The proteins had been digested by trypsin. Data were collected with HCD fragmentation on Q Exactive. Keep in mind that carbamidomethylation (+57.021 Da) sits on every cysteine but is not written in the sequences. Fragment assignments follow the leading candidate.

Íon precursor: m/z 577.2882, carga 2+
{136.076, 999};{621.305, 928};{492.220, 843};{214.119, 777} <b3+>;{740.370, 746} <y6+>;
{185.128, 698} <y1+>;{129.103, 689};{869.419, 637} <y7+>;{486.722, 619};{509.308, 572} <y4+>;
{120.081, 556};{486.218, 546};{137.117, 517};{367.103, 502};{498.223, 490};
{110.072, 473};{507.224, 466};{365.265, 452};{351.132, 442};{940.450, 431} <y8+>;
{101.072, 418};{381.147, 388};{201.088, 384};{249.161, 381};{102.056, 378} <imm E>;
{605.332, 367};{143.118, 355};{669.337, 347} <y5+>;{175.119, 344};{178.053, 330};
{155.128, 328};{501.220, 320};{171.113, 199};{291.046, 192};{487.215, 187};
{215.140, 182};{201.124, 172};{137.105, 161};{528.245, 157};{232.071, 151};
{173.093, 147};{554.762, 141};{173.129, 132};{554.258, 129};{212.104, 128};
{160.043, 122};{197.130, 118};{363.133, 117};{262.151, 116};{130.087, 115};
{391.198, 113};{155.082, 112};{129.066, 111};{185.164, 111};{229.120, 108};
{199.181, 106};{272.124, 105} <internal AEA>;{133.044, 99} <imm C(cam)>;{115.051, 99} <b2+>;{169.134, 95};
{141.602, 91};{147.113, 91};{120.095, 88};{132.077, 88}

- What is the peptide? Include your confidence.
  GGVAEACPNIR(+10)
Match probability: 99%

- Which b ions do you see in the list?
  b2 and b3.

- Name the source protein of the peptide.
  Tubulin-specific chaperone E (TBCE, Q15813, Homo sapiens), residues 146 to 156.

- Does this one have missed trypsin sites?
  Missed cleavages: none.

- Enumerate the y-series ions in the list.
  y1, y4, y5, y6, y7 and y8.